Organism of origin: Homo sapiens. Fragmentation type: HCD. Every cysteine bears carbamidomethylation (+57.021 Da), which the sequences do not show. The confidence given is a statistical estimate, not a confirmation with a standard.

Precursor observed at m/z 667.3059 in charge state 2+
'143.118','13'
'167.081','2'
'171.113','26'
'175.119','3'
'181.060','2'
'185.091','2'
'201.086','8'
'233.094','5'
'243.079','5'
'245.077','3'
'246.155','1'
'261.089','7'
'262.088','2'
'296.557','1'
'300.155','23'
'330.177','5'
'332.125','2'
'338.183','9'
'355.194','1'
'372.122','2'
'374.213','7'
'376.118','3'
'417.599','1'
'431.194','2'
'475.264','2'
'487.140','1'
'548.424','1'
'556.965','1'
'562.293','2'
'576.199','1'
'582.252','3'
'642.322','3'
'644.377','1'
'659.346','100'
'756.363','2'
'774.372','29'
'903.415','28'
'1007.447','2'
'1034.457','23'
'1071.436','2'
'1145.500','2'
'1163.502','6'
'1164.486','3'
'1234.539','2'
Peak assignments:
| m/z | ion |
|---|---|
| 175.119 | y1 +R |
| 246.155 | y2 +A |
| 374.213 | y4 +GA |
| 475.264 | y5 +T |
| 562.293 | y6 +S |
| 659.346 | y7 +P |
| 330.177 | y7++ |
| 774.372 | y8 +D |
| 903.415 | y9 +E |
| 1034.457 | y10 +M |
| 1163.502 | y11 +E |
| 582.252 | y11++ |
| 1234.539 | y12 +A |
| 171.113 | b2 +VA |
| 300.155 | b3 +E |
| 431.194 | b4 +M |
| 642.322 | y7-NH3 |
| 756.363 | y8-H2O |
| 1145.500 | y11-H2O |
| 143.118 | a2 |
| 167.081 | int(PS-H2O) |
| 185.091 | int(PS) |
| 201.086 | int(AE) |
| 233.094 | int(EM-CO) |
| 243.079 | int(EM-H2O) |
| 245.077 | int(ED) |
| 261.089 | int(EM) |
| 332.125 | int(AEM) |
| 376.118 | int(MED) |
Interpretation: VAEMEDPSTGAAR, very strong, 99%
Mods: none | Calculated mass: 1332.5980 Da | Error: -0.5 ppm | Source protein: Hexokinase-3 (HK3, P52790) | Protein positions: 352-364